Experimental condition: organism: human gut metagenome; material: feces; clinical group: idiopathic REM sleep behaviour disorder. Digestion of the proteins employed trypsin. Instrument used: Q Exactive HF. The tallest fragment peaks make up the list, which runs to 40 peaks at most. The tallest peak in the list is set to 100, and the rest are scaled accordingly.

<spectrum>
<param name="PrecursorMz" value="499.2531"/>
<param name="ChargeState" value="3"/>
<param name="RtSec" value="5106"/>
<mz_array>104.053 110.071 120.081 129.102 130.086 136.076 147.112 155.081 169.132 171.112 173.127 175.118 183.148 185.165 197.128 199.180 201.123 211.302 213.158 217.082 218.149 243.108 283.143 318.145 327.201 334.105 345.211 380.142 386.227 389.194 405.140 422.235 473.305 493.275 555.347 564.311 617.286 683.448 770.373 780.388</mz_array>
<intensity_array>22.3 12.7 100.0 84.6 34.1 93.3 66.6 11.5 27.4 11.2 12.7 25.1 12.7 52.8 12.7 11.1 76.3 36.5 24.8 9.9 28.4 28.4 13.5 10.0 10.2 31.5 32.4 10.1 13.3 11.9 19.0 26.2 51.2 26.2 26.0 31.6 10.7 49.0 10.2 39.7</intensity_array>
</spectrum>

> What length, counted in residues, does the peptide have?
Residue count: 15.

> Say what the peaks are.
imm(M) (104.053) | imm(F) (120.081) | y1-H2O (129.102) | y1-NH3 (130.086) | y1 (147.112) | internal AV (171.112) | a2 (185.165) | y2-NH3 (201.123) | b2 (213.158) | internal TD (217.082) | y2 (218.149) | internal M[Oxidation]AV (318.145) | internal ADM[Oxidation] (334.105) | internal ADM[Oxidation]A (405.140) | y4 (422.235) | y5 (493.275) | y6 (564.311) | b6 (617.286) | y8 (780.388)

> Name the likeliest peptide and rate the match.
VLADM[Oxidation]AVTDAAGFAK
Match confidence: confident, 99%